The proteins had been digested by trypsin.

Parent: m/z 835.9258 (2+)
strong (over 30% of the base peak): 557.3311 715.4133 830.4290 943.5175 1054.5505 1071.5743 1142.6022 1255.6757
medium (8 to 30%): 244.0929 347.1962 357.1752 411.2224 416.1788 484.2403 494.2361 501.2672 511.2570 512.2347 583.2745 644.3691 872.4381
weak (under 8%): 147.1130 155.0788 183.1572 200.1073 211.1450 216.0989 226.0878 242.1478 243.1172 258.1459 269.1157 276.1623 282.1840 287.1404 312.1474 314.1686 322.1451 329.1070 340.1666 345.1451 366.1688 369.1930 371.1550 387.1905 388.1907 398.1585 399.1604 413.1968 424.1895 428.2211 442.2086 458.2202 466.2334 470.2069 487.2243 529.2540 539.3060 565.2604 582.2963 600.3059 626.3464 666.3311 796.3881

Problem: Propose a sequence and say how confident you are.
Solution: ATNELAQLDASPLAEK
ID confidence: 99%
Could also be: none

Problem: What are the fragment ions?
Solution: 147.1130 is y1; 276.1623 is y2; 347.1962 is y3; 557.3311 is y5; 644.3691 is y6; 715.4133 is y7; 830.4290 is y8; 943.5175 is y9; 1071.5743 is y10; 1142.6022 is y11; 1255.6757 is y12; 287.1404 is b3; 416.1788 is b4; 529.2540 is b5; 600.3059 is b6; 258.1459 is y2-H2O; 539.3060 is y5-H2O; 626.3464 is y6-H2O; 1054.5505 is y10-NH3; 155.0788 is b2-H2O; 269.1157 is b3-H2O; 398.1585 is b4-H2O; 399.1604 is b4-NH3; 511.2570 is b5-H2O; 512.2347 is b5-NH3; 582.2963 is b6-H2O; 583.2745 is b6-NH3; 388.1907 is a4; 501.2672 is a5; 200.1073 is AQ internal; 211.1450 is PL internal; 216.0989 is TN internal; 226.0878 is NE-H2O internal; 242.1478 is QL internal; 244.0929 is NE internal; 282.1840 is PLA internal; 314.1686 is ELA internal; 345.1451 is TNE internal; 357.1752 is NEL internal; 371.1550 is DASP internal; 387.1905 is LDAS internal; 411.2224 is PLAE internal; 428.2211 is NELA internal; 458.2202 is TNEL internal